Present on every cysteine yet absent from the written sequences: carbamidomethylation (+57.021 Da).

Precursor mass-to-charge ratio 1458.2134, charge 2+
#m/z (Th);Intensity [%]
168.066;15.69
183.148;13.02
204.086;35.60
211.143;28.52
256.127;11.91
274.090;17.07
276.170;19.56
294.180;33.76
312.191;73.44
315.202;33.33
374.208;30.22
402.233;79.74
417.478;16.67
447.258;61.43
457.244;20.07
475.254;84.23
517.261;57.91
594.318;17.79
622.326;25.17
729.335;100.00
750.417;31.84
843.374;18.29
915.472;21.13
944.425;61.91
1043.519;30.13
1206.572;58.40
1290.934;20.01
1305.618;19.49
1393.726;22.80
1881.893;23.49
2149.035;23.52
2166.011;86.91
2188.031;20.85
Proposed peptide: TPLYFKPGMPYDISVYVTNPDDSPAK
Chance of being right: 0.99
PTMs: none
Elemental formula: C135H199N29O41S
Monoisotopic mass: 2914.4099 Da
Error: +0.8 ppm
Neutral mass: 2914.412 Da
Order taken from the database: T1-L3, P7-S14, P20-D21, P24-K26
What each peak is:
internal PL-CO	183.148
internal PL	211.143
internal SPA	256.127
internal FK	276.170
b3-H2O	294.180
b3	312.191
y3	315.202
internal PLY	374.208
y4	402.233
a4	447.258
b4-H2O	457.244
b4	475.254
y5	517.261
b5	622.326
y7	729.335
b6	750.417
y8	843.374
y9	944.425
y10	1043.519
y11	1206.572
y12	1305.618
y20	2166.011

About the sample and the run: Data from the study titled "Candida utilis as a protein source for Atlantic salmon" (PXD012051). Source species: Salmo salar. Experimental condition: material: blood plasma. Proteolysis was carried out with trypsin. Instrument for these spectra: Q Exactive.